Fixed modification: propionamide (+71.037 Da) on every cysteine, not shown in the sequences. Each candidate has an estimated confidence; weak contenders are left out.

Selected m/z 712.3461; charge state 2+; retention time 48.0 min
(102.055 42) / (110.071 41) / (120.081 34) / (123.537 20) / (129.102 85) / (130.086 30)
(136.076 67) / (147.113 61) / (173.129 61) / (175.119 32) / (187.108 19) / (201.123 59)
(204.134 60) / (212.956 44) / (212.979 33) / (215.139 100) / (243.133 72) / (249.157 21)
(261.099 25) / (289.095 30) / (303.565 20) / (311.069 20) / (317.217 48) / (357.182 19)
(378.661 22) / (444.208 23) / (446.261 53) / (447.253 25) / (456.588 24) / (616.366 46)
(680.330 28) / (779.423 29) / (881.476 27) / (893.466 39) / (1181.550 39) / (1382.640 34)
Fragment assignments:
| m/z | ion |
|---|---|
| 147.113 | y1 +K |
| 204.134 | y2 +G |
| 317.217 | y3 +L |
| 446.261 | y4 +E |
| 616.366 | y6 +AV |
| 779.423 | y7 +Y |
| 893.466 | y8 +N |
| 1181.550 | y10 +NC |
| 243.133 | b2 +IE |
| 357.182 | b3 +N |
| 129.102 | y1-H2O |
| 130.086 | y1-NH3 |
| 187.108 | y2-NH3 |
| 215.139 | a2 |
| 261.099 | NC-CO internal |
| 289.095 | NC internal |
| 102.055 | Imm-E |
| 136.076 | Imm-Y |
Likeliest peptide: IENCNYAVELGK - 50% / LENCNYAVELGK - 50%

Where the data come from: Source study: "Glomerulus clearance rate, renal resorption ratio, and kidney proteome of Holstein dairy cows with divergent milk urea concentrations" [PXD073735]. This sample is of Bos taurus origin. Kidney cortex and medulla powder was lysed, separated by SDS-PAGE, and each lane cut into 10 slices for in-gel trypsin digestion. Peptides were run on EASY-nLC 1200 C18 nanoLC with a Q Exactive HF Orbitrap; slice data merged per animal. Recorded for this sample: strain: German Holstein; material: kidney cortex and medulla; medium: total mixed ration, 15% crude protein. Protein cleavage by trypsin. Spectra from Q Exactive HF.